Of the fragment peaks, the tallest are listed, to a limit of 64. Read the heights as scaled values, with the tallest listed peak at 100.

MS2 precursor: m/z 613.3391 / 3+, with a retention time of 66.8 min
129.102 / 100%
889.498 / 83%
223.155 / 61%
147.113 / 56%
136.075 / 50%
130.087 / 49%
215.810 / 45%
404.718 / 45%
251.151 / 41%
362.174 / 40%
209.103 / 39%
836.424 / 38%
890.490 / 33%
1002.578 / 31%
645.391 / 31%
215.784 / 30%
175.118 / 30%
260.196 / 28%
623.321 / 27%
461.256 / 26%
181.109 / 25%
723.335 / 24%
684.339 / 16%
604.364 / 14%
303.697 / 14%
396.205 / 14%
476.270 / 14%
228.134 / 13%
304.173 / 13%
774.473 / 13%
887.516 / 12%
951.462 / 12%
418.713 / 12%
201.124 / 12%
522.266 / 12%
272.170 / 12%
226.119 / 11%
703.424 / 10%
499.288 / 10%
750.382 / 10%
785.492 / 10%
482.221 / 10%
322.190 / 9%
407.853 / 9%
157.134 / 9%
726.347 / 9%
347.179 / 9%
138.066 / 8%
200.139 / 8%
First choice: HINKDDIIDAVKESLK
Probability correct: 99%
Modifications: none | Elemental formula: C80H136N22O27 | Calculated monoisotopic mass: 1836.9945 Da | Precursor error: +0.5 ppm | Explained intensity: 53% | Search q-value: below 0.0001 | Protein match: Transcription termination/antitermination protein NusA (nusA, A0AAX1K075) | Position in protein: 17-32 | Protein's organism: Streptococcus mutans
Assigned peaks: y1-H2O at 129.102, y1-NH3 at 130.087, y1 at 147.113, IN-CO internal at 200.139, SL internal at 201.124, a2 at 223.155, IN internal at 228.134, b2 at 251.151, y2 at 260.196, b3-H2O at 347.179, b6 2+ at 362.174, b7 2+ at 418.713, y4 at 476.270, y5 at 604.364, y6 at 703.424, b6 at 723.335, y7 at 774.473, b7 at 836.424, y8 at 889.498, y9 at 1002.578

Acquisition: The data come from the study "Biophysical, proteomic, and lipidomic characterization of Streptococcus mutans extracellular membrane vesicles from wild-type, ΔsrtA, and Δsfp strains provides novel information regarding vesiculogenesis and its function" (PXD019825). Material from Streptococcus mutans serotype C was analysed. Recorded for this sample: material: cytoplasmic membrane; medium: Terleckyj defined medium; genotype: srtA deletion. Digested with trypsin. Instrument of acquisition: Q Exactive HF.